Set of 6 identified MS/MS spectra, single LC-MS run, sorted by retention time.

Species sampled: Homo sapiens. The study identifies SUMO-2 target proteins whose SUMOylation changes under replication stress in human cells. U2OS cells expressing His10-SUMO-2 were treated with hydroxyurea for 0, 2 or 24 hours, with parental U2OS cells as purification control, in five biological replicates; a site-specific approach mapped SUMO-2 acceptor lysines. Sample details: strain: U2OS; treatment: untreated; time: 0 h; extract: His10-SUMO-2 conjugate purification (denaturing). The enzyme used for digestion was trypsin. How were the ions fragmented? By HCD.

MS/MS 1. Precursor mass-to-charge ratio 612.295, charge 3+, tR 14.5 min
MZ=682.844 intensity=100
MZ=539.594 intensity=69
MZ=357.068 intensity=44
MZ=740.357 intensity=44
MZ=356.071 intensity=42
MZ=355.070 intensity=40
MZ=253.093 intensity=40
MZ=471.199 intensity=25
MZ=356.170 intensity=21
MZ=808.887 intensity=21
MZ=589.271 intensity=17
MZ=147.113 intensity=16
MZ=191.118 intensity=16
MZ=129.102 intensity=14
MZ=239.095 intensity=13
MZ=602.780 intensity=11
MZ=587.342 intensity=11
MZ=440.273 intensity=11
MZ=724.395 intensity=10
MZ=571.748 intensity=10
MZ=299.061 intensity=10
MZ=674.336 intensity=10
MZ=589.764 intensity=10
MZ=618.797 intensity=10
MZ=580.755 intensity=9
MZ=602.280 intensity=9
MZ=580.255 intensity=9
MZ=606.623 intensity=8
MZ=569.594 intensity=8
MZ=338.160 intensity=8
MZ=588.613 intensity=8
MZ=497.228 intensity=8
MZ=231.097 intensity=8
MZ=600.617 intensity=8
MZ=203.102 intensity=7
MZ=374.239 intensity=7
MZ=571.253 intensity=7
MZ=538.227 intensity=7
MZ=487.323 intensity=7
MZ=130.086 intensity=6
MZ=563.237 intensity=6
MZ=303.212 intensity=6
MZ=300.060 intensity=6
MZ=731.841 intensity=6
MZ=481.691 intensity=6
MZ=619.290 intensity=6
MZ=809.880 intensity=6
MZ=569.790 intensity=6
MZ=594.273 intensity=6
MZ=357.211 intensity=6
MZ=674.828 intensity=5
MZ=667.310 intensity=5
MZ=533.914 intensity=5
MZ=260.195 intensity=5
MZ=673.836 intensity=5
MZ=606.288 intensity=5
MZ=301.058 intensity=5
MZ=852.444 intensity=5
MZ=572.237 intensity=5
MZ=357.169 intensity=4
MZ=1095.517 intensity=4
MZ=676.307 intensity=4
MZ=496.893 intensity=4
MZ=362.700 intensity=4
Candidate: AFHDPESAQQHFHRK
Match probability: 99%
Molecular formula: C81H115N27O23 | Organism: Homo sapiens | Order taken from the database: P5-E6, S7-Q9
Peak annotations:
ion	m/z
y11(2+)	682.844
y13(3+)	539.594
y12(2+)	740.357
b4	471.199
b3	356.170
y13(2+)	808.887
y1	147.113
a2	191.118
y1-H2O	129.102
y4	587.342
y3	440.273
y5	724.395
y11-NH3(2+)	674.336
precursor-NH3(3+)	606.623
b3-H2O	338.160
y14(3+)	588.613
y1-NH3	130.086
y2	303.212
y12-NH3(2+)	731.841
y9(2+)	569.790
y11-H2O(2+)	673.836
precursor-H2O(3+)	606.288
y6	852.444
y5(2+)	362.700

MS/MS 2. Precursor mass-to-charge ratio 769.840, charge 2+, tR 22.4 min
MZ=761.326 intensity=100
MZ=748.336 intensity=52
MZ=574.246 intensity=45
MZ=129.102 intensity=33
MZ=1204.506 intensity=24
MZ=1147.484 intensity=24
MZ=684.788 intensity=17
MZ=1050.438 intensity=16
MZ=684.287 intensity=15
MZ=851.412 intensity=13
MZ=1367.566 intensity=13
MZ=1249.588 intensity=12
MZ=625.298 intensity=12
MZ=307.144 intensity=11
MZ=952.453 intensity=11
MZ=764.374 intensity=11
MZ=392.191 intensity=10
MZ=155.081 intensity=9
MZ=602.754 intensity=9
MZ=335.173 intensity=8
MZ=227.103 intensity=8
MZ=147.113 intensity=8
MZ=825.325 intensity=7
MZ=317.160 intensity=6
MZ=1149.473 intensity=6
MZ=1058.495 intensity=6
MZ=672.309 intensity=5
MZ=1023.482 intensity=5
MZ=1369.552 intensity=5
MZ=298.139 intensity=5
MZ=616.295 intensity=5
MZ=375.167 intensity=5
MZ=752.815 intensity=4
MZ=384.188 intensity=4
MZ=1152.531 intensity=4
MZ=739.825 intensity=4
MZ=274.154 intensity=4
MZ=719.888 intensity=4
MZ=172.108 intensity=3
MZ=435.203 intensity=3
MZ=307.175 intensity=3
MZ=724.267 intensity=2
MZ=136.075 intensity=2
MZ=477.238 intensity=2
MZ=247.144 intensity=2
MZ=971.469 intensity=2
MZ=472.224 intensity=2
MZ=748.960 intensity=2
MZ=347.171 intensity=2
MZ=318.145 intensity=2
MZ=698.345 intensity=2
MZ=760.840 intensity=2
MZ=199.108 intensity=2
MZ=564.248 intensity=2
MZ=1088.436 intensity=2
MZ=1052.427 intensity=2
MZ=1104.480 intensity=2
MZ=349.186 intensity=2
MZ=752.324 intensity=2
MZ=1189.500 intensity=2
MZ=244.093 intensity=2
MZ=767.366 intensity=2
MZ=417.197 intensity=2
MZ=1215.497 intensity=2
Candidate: [+43.0058]-KYGPPQTC[+57.0215]EQC[+57.0215]K
Match probability: 99%
Molecular formula: C63H99N19O22S2 | Organism: Homo sapiens | Order taken from the database: P5-Q6
Peak annotations:
ion	m/z
precursor-NH3(2+)	761.326
y9(2+)	574.246
y1-H2O	129.102
y10	1204.506
y9	1147.484
y11(2+) iso1	684.788
y8	1050.438
y11(2+)	684.287
y11	1367.566
y2	307.144
b3	392.191
int GP	155.081
y10(2+)	602.754
b2	335.173
y1	147.113
y6	825.325
b2-H2O	317.160
b3-NH3	375.167
b1	172.108
y3	435.203
a2	307.175
y5	724.267
immonium Y	136.075
b4-NH3	472.224
b2-NH3	318.145
precursor-H2O(2+)	760.840
y4	564.248
b9	1104.480
b10-NH3	1215.497

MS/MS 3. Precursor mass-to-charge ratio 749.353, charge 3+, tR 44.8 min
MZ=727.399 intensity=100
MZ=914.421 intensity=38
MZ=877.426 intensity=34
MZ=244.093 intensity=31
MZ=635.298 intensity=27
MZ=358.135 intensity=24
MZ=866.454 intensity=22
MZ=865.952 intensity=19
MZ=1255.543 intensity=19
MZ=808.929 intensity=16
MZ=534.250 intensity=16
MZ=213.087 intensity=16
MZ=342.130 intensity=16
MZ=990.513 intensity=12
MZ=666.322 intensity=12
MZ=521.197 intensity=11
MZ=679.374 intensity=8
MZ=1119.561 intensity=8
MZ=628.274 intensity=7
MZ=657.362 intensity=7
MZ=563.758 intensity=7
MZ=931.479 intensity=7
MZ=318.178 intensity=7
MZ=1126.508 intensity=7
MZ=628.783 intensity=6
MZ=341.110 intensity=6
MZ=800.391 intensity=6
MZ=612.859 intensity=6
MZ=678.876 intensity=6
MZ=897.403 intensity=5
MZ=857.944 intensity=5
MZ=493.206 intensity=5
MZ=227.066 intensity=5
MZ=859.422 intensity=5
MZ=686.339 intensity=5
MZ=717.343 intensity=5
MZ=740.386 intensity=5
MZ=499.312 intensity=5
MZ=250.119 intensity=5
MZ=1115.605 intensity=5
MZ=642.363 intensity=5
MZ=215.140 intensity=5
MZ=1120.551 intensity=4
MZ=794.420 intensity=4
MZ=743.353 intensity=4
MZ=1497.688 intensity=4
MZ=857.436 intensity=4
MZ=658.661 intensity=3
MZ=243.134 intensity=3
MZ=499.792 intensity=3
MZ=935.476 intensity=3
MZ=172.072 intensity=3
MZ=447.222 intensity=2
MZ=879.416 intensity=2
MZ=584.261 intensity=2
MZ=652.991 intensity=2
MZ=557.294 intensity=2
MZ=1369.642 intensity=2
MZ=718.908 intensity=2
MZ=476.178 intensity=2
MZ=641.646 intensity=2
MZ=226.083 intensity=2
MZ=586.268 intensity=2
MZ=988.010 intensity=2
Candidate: KAIEDEGGNPDEIEITSEGNK as its M+1 isotope
Match probability: 90%
Molecular formula: C92H149N25O40 | Organism: Homo sapiens | Order taken from the database: K1-D5, P10-D11, G19-K21
Peak annotations:
ion	m/z
b9	914.421
y8	877.426
int EGG	244.093
y6	635.298
int EGGN	358.135
b12	1255.543
y5	534.250
int PDE	342.130
y9	990.513
y12(2+)	666.322
y10	1119.561
b12(2+)	628.274
b11(2+)	563.758
y3	318.178
b11	1126.508
b8	800.391
b9-NH3	897.403
y8-H2O	859.422
b6	686.339
b7	743.353
b14	1497.688
y4	447.222
int PDEIE	584.261
b5	557.294
int EGG-H2O	226.083

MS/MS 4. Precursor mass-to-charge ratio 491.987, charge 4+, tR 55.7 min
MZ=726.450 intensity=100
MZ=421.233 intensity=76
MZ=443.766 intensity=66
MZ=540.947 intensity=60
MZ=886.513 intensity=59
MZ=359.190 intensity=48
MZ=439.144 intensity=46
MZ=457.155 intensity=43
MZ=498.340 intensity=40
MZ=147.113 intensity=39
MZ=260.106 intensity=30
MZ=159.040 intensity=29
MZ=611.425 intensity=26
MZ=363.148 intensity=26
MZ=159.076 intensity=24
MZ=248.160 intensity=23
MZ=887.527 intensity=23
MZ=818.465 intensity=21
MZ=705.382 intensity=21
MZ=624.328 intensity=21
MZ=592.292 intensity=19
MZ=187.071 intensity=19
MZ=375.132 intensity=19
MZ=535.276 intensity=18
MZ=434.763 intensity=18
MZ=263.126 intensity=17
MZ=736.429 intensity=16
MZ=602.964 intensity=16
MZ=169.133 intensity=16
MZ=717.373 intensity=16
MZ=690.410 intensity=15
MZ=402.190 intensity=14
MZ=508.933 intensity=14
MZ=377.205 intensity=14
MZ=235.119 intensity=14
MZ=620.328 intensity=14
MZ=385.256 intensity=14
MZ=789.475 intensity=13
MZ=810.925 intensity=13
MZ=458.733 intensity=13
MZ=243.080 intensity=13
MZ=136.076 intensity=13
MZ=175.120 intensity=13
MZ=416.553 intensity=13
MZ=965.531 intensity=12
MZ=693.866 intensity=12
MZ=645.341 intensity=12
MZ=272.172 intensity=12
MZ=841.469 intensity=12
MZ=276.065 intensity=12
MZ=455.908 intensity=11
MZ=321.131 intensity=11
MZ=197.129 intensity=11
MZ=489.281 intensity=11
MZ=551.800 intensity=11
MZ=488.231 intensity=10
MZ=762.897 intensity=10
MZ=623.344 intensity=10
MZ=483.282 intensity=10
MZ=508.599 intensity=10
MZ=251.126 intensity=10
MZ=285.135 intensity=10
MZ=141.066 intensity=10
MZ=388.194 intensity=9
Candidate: [+43.0058]-DADPHFHHFLLSQTEK
Match probability: 95%
Molecular formula: C88H125N25O27 | Organism: Homo sapiens | Order taken from the database: A2-D3, S12-Q13, T14-E15
Peak annotations:
ion	m/z
y13(3+)	540.947
y3-H2O	359.190
y1	147.113
b1	159.040
y7	818.465
y6	705.382
y5	592.292
int HHFL	535.276
y15(3+)	602.964
y12(3+) iso1	508.933
y3	377.205
y10(2+)	620.328
y13(2+)	810.925
y8	965.531
y11(2+)	693.866
y9(2+)	551.800
y4-NH3	488.231
y12(3+)	508.599

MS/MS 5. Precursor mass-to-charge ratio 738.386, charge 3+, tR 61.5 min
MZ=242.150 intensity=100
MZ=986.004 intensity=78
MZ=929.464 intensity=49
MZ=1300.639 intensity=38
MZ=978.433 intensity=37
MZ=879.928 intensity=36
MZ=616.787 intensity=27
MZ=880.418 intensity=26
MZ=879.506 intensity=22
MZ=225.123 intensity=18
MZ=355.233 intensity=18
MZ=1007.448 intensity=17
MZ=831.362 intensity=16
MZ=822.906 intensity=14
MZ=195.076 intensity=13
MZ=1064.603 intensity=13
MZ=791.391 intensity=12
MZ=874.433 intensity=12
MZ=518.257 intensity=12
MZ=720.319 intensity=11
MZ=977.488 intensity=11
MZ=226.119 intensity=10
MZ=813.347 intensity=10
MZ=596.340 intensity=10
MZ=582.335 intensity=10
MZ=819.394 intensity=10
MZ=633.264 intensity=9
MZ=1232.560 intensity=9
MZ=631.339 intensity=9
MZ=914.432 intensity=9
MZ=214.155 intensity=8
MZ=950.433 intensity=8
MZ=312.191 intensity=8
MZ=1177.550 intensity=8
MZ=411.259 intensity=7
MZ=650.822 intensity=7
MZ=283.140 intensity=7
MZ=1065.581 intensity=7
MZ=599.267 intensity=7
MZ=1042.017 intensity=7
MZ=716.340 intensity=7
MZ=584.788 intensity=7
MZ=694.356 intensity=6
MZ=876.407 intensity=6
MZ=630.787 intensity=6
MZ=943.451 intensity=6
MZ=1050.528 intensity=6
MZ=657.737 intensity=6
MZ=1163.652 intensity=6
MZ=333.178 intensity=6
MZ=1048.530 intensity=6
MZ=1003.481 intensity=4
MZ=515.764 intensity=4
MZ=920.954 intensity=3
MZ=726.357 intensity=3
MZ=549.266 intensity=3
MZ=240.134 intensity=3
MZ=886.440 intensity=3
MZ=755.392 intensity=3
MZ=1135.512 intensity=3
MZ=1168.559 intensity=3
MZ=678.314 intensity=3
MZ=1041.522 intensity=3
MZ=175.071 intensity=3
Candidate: LQIVNSEKPSLENELGQGEK as its M+1 isotope
Match probability: 90%
Molecular formula: C94H158N26O35 | Organism: Homo sapiens | Order taken from the database: L1-Q2, S6-K8, P9-E12, N13-E14, G16-Q17, G18-K20
Peak annotations:
ion	m/z
b2	242.150
y18(2+)	986.004
y17(2+)	929.464
y12	1300.639
y16(2+)	879.928
b2-NH3	225.123
b3	355.233
y15(2+)	822.906
y8	874.433
y5	518.257
y18-NH3(2+)	977.488
b11-H2O(2+)	596.340
y6	631.339
a2	214.155
y12(2+)	650.822
y19-NH3(2+) iso1	1042.017
y3	333.178
y17-NH3(2+)	920.954
y19-NH3(2+)	1041.522

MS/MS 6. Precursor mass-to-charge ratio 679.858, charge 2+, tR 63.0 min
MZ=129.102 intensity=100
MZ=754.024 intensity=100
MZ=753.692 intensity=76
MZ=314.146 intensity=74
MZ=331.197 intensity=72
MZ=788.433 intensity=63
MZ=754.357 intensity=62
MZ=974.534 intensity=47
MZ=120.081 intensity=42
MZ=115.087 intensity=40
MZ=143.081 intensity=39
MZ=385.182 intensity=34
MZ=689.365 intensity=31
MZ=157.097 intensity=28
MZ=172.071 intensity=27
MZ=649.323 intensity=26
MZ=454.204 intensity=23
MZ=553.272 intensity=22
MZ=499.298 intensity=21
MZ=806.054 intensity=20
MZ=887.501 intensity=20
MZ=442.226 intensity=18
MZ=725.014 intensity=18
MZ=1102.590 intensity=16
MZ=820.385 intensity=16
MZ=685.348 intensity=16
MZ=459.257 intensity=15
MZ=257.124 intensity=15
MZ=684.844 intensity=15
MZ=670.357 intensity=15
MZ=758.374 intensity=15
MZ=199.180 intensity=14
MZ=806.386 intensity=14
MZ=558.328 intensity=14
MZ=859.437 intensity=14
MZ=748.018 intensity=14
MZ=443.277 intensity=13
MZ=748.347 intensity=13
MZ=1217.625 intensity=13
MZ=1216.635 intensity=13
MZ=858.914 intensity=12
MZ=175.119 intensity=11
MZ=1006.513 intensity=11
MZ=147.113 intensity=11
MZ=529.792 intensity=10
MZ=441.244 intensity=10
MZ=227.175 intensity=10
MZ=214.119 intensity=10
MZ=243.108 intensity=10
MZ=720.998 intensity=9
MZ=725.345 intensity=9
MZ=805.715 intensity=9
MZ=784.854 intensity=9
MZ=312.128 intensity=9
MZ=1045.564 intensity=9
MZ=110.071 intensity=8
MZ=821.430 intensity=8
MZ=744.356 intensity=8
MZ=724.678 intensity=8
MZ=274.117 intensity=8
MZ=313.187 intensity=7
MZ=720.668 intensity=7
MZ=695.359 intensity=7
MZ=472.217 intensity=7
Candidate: [+43.0058]-VNGASVVMVQPSK
Match probability: 99%
Molecular formula: C57H99N17O19S | Organism: Homo sapiens | Order taken from the database: P11-S12
Peak annotations:
ion	m/z
y1-H2O	129.102
b3	314.146
y3	331.197
y7	788.433
y9	974.534
a1	115.087
b1	143.081
b4	385.182
y6	689.365
int NG	172.071
b5-H2O	454.204
b6-H2O	553.272
y8	887.501
y4-NH3	442.226
y11	1102.590
y4	459.257
b2	257.124
b7	670.357
y5	558.328
y12	1216.635
y1	147.113
y4-H2O	441.244
int NGA	243.108
y10	1045.564
y3-H2O	313.187
b5	472.217